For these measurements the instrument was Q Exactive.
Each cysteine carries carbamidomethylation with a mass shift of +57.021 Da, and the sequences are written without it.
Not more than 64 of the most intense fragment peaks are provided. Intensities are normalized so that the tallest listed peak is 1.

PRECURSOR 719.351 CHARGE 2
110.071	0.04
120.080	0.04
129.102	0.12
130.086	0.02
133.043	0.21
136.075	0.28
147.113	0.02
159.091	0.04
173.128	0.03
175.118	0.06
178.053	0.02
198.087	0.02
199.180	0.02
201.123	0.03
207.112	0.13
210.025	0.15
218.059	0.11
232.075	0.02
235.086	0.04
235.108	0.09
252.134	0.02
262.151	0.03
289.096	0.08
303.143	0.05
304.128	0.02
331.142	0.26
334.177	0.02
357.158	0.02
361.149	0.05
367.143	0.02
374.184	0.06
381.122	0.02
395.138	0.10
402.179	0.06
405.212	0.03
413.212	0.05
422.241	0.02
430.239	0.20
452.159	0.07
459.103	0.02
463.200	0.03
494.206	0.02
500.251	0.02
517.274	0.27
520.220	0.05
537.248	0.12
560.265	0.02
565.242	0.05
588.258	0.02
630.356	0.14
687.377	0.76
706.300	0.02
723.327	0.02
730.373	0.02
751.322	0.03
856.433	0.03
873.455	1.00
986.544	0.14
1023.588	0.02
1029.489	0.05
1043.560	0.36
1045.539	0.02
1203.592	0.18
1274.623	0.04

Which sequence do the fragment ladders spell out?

Given a precursor m/z of 719.351 and a charge of 2+, the neutral mass equals 1436.687 Da.

Here is the y series, read from the C-terminus and starting from water plus a proton (19.018):
y1 175.118: +156.100 = R
y2 262.151: +87.033 = S
y4 430.239: +168.088 = a gap consistent with A + P
y5 517.274: +87.035 = S
y6 630.356: +113.082 = L/I
y7 687.377: +57.021 = G
y8 873.455: +186.078 = W
y9 986.544: +113.089 = L/I
y10 1043.560: +57.016 = G
y11 1203.592: +160.032 = C(+57.02)
y12 1274.623: +71.031 = A
End of the y ladder to MH+: 163.07 = Y

b series read N-terminus first; origin at a proton (1.007):
b2 235.108: +234.101 = a gap consistent with A + Y, or F + S, or H + P
b3 395.138: +160.030 = C(+57.02)
b4 452.159: +57.021 = G
b5 565.242: +113.083 = L/I
b6 751.322: +186.080 = W

Result: YACGLWGLS[gap 168.088]SR, incomplete where a mass is shown. I and L are not distinguished.

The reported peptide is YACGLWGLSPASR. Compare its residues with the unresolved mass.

- PA: calculated 168.090, observed 168.088
Peptide mass: 1436.687 Da (calculated).

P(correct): 99%
Labelled peaks:
y(8)+	873.455
y(7)+	687.377
y(10)+	1043.560
immonium Y	136.075
y(5)+	517.274
internal CGL	331.142
immonium C(cam)	133.043
y(4)+	430.239
y(11)+	1203.592
y(9)+	986.544
y(6)+	630.356
a(2)+	207.112
a(5)+	537.248
internal CG	218.059
b(3)+	395.138
b(2)+	235.108
internal ACG	289.096
b(4)+	452.159
y(1)+	175.118
internal ACGL	402.179
b(5)+	565.242
y(4)-NH3+	413.212
y(12)+	1274.623
immonium W	159.091
y(2)+	262.151
y(8)-NH3+	856.433
b(6)+	751.322
internal LS-CO	173.128
internal LS	201.123
internal AC	232.075
a(3)+	367.143
a(6)+	723.327
y(5)-NH3+	500.251